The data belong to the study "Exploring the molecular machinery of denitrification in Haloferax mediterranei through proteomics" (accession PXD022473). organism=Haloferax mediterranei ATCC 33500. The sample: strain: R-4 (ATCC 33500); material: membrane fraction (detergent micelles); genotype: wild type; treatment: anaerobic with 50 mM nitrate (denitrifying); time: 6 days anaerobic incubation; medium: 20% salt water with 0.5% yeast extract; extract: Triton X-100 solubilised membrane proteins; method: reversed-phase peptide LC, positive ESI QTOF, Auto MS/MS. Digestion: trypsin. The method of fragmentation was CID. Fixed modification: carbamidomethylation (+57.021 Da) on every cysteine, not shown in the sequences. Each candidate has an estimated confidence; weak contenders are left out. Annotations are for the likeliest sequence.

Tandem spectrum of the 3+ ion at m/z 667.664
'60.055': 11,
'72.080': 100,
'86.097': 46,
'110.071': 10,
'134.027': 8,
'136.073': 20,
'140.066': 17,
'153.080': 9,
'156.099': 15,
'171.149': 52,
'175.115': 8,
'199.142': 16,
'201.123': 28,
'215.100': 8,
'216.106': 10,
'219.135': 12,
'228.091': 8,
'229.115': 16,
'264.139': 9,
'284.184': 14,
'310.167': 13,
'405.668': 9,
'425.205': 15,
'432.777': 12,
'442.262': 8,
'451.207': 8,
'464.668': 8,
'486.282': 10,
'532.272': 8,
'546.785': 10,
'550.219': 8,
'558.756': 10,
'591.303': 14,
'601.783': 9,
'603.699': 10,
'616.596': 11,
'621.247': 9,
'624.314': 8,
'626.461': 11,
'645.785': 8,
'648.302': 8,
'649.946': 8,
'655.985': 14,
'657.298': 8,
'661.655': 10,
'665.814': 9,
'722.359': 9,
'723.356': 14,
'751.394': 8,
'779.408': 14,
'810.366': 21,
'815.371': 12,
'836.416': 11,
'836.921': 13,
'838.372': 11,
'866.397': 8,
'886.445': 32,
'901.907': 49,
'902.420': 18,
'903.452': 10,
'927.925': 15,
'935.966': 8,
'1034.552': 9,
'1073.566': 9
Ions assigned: no ion series assigned
What it could be: no reliable match
Precursor neutral mass: 1999.970 Da